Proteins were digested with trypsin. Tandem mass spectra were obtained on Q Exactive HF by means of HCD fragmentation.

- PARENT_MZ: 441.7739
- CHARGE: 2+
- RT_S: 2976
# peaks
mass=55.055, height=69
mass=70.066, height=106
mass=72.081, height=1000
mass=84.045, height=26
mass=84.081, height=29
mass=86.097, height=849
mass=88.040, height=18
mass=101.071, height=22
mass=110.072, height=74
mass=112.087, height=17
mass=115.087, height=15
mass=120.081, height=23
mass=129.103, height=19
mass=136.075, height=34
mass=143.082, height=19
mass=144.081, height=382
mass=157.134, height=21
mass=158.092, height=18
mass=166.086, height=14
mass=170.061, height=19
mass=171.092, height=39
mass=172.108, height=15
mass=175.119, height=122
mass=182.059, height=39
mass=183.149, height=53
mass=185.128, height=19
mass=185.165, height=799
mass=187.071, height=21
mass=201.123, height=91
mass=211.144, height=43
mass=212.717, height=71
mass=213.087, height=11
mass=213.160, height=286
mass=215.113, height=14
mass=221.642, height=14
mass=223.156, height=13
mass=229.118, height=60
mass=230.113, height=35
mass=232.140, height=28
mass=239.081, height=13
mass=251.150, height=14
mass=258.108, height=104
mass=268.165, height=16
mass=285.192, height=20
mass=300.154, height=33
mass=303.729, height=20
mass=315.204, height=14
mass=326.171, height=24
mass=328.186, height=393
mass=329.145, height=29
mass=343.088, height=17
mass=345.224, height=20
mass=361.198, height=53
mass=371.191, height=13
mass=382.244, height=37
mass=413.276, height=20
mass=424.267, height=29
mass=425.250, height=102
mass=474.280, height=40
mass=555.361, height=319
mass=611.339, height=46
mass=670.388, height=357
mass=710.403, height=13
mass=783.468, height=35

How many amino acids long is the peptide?
Peptide length = 8 residues.

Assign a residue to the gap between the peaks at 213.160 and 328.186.
Here the gap is 115.026, a match for aspartate (D) with its residue mass of 115.027.

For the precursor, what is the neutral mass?
Applying (m/z − 1.00728) × 2 yields 881.533 Da.

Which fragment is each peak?
- immonium P, 70.07
- immonium V, 72.08
- immonium L/I, 86.10
- immonium D, 88.04
- immonium R-NH3, 112.09
- y1-NH3, 158.09
- y1, 175.12
- int(IP-CO), 183.15
- a2, 185.17
- int(LD-CO), 201.12
- int(IP), 211.14
- b2, 213.16
- y2-NH3, 215.11
- y4++, 221.64
- int(LD), 229.12
- y2, 232.14
- int(PLG), 268.17
- int(DIP), 326.17
- b3, 328.19
- y3, 345.22
- y4-H2O, 424.27
- y4-NH3, 425.25
- y5, 555.36
- y6, 670.39
- y7, 783.47

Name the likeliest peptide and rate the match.
VLDIPLGR
Confidence: 99%

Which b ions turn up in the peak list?
b2 and b3.

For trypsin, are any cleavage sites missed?
No, none.

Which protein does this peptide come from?
Carbamoyl phosphate synthase large chain (FTRO_0011530, A0A3F3HBJ5), residues 765 to 772; it is shared, with other genes numbering 1.

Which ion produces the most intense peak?
Ion: immonium V. m/z: 72.081. Corresponds to the immonium ion of valine.